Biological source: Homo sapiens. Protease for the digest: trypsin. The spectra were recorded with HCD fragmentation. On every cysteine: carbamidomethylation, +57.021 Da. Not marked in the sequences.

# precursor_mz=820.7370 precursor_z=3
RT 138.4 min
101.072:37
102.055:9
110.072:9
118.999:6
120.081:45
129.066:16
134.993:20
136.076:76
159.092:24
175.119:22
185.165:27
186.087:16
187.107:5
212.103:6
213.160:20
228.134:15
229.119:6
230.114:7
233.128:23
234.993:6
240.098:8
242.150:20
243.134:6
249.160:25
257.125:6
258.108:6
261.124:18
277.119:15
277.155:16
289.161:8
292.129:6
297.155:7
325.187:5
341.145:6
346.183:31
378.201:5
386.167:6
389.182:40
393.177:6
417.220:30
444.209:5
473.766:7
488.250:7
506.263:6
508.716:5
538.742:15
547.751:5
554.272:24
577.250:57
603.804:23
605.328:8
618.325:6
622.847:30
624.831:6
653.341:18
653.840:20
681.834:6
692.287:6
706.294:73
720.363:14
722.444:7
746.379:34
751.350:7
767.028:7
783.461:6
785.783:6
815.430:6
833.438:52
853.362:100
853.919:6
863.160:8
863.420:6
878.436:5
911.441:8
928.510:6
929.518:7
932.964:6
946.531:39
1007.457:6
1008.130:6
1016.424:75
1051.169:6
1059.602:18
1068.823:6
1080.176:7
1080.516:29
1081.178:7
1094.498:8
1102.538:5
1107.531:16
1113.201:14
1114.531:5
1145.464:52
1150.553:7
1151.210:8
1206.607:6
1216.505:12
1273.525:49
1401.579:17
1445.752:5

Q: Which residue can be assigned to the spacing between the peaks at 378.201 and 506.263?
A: Here the gap is 128.062, a match for glutamine (Q) with its residue mass of 128.059.

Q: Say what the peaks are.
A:
  853.362 y7
  136.076 immonium Y
  1016.424 y8
  706.294 y6
  577.250 y5
  833.438 b7
  1145.464 y9
  1273.525 y11
  120.081 immonium F
  946.531 b8
  101.072 immonium Q
  346.183 y3
  417.220 y4
  249.160 a2
  175.119 y1
  242.150 int(LQ)
  1059.602 b9
  1401.579 y12
  186.087 int(QG)
  277.155 b2
  129.066 int(GA)
  277.119 int(FE)
  228.134 int(QV)
  720.363 b6
  1216.505 y10
  102.055 immonium E
  605.328 b5
  240.098 int(GAE-H2O)
  289.161 y2
  488.250 b4-H2O
  230.114 int(TQ)
  212.103 int(TQ-H2O)
  692.287 y12-H2O²⁺
  229.119 int(DI)
  506.263 b4
  815.430 b7-H2O
  928.510 b8-H2O
  258.108 int(GAE)
  386.167 int(QGAE)
  257.125 int(QGA)
  378.201 b3
  444.209 int(TQVD)
  508.716 y8²⁺

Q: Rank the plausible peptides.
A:
1) YLTQVDILLQGAEYFECAGNR, very strong

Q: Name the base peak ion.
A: The m/z 853.362 peak is y7, meaning the last 7 residues (FECAGNR), charge 1+.

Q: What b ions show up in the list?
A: b2, b3, b4, b5, b6, b7, b8 and b9.